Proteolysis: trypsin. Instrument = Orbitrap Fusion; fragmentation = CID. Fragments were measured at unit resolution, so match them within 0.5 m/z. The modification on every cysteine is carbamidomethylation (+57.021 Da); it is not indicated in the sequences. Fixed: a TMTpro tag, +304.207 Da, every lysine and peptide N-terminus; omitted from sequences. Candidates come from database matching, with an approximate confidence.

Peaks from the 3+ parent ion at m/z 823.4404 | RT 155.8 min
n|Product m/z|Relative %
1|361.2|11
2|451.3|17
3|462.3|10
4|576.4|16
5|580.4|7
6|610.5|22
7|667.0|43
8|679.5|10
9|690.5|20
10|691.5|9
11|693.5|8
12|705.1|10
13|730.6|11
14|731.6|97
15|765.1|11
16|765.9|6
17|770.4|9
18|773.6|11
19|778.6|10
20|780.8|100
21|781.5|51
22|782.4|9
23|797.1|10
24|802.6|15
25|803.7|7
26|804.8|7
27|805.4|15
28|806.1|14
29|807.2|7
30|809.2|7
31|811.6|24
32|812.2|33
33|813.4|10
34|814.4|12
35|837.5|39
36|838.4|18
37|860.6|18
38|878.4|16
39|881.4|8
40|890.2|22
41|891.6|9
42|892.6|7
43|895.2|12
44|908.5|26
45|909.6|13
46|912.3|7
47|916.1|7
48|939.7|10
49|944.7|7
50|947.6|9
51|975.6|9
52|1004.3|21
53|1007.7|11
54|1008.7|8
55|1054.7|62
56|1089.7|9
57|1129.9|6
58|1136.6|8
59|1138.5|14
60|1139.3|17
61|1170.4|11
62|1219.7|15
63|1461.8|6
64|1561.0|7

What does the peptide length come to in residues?
The peptide is 19 residues long.

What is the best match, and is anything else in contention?
LLLEAMDELEVAFNNTSVR (99%)

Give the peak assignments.
361.2 → y3
462.3 → y4
576.4 → y5
690.5 → y6
837.5 → y7
908.5 → y8
1007.7 → y9
1136.6 → y10
773.6 → b4
975.6 → b6
1219.7 → b8
610.5 → b8++
667.0 → b9++
1461.8 → b10
731.6 → b10++
1561.0 → b11
780.8 → b11++
890.2 → b13++
1004.3 → b15++
1054.7 → b16++
891.6 → y8-NH3
691.5 → y6 isotope
838.4 → y7 isotope
909.6 → y8 isotope
1008.7 → y9 isotope

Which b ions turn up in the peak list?
b4, b6, b8, b9, b10, b11, b13, b15 and b16.